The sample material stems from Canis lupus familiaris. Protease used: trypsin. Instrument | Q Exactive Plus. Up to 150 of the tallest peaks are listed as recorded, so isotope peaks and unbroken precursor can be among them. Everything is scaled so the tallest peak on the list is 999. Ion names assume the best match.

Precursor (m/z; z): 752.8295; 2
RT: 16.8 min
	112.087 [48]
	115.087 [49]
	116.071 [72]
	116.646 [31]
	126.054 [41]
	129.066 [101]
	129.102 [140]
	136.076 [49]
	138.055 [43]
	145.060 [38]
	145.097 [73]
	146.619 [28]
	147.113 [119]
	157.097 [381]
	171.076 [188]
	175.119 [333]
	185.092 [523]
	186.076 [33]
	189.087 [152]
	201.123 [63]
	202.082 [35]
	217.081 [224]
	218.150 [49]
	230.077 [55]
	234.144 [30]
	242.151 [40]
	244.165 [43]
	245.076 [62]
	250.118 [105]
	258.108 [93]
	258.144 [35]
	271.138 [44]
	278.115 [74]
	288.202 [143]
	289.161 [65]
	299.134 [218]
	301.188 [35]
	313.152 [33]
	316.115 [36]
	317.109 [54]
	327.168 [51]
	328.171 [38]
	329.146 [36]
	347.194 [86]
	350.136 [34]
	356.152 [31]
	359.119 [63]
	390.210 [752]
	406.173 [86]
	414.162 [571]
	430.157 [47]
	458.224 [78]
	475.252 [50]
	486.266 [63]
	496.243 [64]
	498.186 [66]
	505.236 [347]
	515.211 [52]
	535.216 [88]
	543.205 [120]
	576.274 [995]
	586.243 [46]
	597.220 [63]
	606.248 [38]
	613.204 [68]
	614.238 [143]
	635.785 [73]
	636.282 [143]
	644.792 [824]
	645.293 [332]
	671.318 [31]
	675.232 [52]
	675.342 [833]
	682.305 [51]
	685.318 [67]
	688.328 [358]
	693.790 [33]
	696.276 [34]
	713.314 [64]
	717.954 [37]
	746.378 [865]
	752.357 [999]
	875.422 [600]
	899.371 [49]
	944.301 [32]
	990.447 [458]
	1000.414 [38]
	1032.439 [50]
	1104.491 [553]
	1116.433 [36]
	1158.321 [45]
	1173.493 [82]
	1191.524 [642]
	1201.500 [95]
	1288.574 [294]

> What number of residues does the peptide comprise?
The peptide has 14 residues.

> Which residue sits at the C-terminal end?
Arginine (R).

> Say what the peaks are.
[(175.12, "y1"), (289.16, "y2"), (390.21, "y3"), (505.24, "y4"), (576.27, "y5"), (675.34, "y6"), (746.38, "y7"), (875.42, "y8"), (990.45, "y9"), (1104.49, "y10"), (1191.52, "y11"), (1288.57, "y12"), (644.79, "y12^2"), (217.08, "b2"), (515.21, "b5"), (1000.41, "b10"), (635.79, "y12-H2O^2"), (636.28, "y12-NH3^2"), (693.79, "y13-NH3^2"), (498.19, "b5-NH3"), (613.20, "b6-NH3"), (189.09, "a2"), (157.10, "internal PS-CO"), (185.09, "internal PS"), (202.08, "internal SN"), (230.08, "internal ND"), (242.15, "internal AVA"), (245.08, "internal DE"), (299.13, "internal PSN"), (316.12, "internal DEA"), (317.11, "internal SND"), (359.12, "internal NDE"), (414.16, "internal DPSN"), (430.16, "internal NDEA"), (543.21, "internal PSNDE"), (614.24, "internal PSNDEA"), (112.09, "R-NH3 immonium"), (645.29, "y12^2 isotope")]

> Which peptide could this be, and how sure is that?
#1 TDPSNDEAVADTNR (near certain)